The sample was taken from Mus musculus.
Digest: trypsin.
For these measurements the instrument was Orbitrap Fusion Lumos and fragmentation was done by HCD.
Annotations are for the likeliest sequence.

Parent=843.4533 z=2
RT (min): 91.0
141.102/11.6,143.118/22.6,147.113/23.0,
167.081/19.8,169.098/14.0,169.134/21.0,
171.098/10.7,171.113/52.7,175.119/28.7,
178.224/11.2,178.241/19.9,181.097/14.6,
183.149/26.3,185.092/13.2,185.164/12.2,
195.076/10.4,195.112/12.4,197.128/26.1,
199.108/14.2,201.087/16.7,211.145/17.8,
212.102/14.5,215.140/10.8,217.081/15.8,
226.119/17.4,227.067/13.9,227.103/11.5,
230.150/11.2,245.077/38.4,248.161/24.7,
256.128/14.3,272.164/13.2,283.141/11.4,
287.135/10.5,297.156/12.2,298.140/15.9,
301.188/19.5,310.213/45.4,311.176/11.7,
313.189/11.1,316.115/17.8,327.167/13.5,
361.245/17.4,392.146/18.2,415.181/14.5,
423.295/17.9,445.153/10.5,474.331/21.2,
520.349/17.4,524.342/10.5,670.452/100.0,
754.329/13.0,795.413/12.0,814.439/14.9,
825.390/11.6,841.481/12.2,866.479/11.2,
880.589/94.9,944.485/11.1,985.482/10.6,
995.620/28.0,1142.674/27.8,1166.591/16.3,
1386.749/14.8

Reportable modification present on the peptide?
No reportable modification.

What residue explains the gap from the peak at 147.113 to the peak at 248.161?
That is a gap of 101.048, so it matches threonine (T) (residue mass 101.048).

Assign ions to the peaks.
{"a(2)": 143.12, "y(1)": 147.11, "b(2)": 171.11, "y(2)-H2O": 230.15, "y(2)": 248.16, "a(3)": 272.16, "IPV internal": 310.21, "AED internal": 316.12, "y(3)": 361.25, "DEF internal": 392.15, "b(4)": 415.18, "IPVL internal": 423.30, "y(4)": 474.33, "PIPVL internal": 520.35, "PVLIT internal": 524.34, "y(6)": 670.45, "y(8)": 880.59, "y(9)": 995.62, "y(10)": 1142.67, "y(12)": 1386.75}

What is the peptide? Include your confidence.
VAEDEFDPIPVLITK (99%)

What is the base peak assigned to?
Identity of m/z 670.452: y(6) - the last 6 residues (PVLITK), charge 1+.

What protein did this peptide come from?
AP2-associated protein kinase 1 (Aak1, Q3UHJ0), residues 911 to 925.

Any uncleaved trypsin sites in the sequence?
No missed sites.

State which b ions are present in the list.
b2 and b4.